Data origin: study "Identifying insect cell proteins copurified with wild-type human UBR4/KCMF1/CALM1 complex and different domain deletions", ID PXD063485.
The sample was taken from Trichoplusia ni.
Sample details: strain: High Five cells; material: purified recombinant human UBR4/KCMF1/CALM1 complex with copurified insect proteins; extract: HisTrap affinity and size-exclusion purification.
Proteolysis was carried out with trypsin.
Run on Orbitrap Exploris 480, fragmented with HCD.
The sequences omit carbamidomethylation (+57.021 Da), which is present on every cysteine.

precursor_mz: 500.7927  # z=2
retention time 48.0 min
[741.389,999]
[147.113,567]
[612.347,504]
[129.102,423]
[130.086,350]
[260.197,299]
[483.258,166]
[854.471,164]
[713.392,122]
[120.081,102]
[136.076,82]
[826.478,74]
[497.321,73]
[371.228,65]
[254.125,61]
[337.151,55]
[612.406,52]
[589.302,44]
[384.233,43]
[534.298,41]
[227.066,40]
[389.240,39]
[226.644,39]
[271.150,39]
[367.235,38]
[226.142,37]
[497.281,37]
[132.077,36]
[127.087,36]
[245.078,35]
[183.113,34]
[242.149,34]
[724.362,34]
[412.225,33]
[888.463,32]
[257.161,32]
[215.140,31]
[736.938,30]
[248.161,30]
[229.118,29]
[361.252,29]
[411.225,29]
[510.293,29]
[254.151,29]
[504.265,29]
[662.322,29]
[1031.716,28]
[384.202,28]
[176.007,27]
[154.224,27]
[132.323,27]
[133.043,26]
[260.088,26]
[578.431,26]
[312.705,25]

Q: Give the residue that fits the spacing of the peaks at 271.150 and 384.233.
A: Difference 113.083, in line with leucine or isoleucine (L/I) (residue mass 113.084).

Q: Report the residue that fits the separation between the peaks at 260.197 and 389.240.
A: The peaks are 129.043 apart, matching glutamate (E) with residue mass 129.043.

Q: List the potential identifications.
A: NRLIDEIK (confident, 99%)

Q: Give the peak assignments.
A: 147.113 is y1, 260.197 is y2, 389.240 is y3, 504.265 is y4, 271.150 is b2, 384.233 is b3, 497.321 is b4, 612.347 is b5, 741.389 is b6, 854.471 is b7, 129.102 is y1-H2O, 130.086 is y1-NH3, 371.228 is y3-H2O, 254.125 is b2-NH3, 724.362 is b6-NH3, 713.392 is a6, 826.478 is a7, 227.066 is internal DE-H2O, 229.118 is internal ID, 245.078 is internal DE

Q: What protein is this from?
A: RNA helicase (LOC113501367, A0A7E5WDN9), residues 85 to 92.

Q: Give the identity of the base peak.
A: m/z 741.389, ion b6, the first 6 residues (NRLIDE), charge 1+.

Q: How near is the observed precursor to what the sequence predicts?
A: Against the calculated m/z of 500.7929, the error is -0.4 ppm.

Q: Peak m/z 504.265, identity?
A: At m/z 504.265 the ion is y4, which denotes the last 4 residues (DEIK), charge 1+.